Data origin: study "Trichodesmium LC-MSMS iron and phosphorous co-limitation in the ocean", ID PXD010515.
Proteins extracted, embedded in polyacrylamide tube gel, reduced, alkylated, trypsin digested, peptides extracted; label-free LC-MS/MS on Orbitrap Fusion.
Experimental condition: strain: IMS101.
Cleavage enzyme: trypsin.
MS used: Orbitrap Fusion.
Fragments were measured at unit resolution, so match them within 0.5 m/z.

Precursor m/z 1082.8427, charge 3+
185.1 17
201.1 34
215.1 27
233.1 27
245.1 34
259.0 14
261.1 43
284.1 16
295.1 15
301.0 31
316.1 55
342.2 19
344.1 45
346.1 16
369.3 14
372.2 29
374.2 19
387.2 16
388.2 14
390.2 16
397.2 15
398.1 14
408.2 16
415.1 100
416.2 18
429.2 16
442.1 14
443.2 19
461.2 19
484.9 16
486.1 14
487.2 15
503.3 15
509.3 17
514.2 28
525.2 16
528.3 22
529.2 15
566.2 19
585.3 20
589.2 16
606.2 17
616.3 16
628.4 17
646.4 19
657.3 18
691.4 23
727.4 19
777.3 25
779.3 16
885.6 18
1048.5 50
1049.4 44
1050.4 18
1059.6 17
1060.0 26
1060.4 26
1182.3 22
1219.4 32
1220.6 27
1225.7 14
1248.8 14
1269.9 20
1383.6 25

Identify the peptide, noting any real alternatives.
VDEAVLEEMLPYLSQFYGNPSSMHTFGGK
ID confidence: high, 99%

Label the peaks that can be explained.
215.1 = b2 | 261.1 = y3 | 316.1 = a3 | 344.1 = b3 | 390.2 = y4-H2O | 397.2 = b4-H2O | 408.2 = y4 | 415.1 = b4 | 416.2 = b4 13C | 509.3 = y5 | 514.2 = b5 | 646.4 = y6 | 777.3 = y7 | 1048.5 = y10 | 1059.6 = y19++ | 1219.4 = y12 | 1220.6 = y12 13C

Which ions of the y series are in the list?
y3, y4, y5, y6, y7, y10, y12 and y19.

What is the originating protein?
Cysteine desulfurase (Tery_4134, Q10X82), residues 15 to 43.

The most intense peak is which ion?
m/z 415.1 is labelled b4, which refers to the first 4 residues (VDEA), charge 1+.